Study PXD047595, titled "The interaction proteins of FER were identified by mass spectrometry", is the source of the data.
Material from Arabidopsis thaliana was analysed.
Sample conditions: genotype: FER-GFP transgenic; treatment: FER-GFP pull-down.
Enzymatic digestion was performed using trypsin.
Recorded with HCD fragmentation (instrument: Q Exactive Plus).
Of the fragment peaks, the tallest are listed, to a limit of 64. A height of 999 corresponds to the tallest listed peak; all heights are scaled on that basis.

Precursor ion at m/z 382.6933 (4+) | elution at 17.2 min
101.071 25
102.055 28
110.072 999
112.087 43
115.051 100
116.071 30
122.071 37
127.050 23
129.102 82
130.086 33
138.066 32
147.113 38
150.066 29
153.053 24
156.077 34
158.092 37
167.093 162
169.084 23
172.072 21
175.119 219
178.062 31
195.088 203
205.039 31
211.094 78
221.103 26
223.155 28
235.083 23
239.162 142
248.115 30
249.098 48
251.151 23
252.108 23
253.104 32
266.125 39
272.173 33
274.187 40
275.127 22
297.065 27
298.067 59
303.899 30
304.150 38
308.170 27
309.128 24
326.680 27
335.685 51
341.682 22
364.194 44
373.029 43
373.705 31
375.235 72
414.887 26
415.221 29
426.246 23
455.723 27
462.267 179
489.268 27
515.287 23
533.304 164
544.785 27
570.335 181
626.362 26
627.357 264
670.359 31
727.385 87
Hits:
  GGGNHQHIGHASTVR | 0.99
Mods: none | Chemical formula: C62H98N26O20 | Monoisotopic mass: 1526.7451 Da | Error: -0.6 ppm | Matched intensity: 61% | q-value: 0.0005 | Observed mass: 1526.744 Da | Termini: one end was not made by the enzyme | Order not fixed by the main ion series: H5-Q6, H7-I8
What each peak is: 110.07 = imm(H); 175.12 = y(1); 195.09 = internal-GH; 462.27 = y(4); 533.30 = y(5); 167.09 = internal-GH-CO; 115.05 = b(2); 727.39 = y(7); 375.24 = y(3); 335.69 = y(6) 2+; 364.19 = y(7) 2+; 112.09 = imm(R-NH3); 274.19 = y(2); 266.13 = internal-HQ; 158.09 = y(1)-NH3; 670.36 = y(6); 415.22 = y(11) 3+ isotope; 223.16 = internal-HI-CO; 308.17 = internal-HIG; 489.27 = y(9) 2+; 326.68 = y(6)-H2O 2+; 544.79 = y(10)-NH3 2+; 414.89 = y(11) 3+; 101.07 = imm(Q); 252.11 = internal-NH; 251.15 = internal-HI; 172.07 = b(3)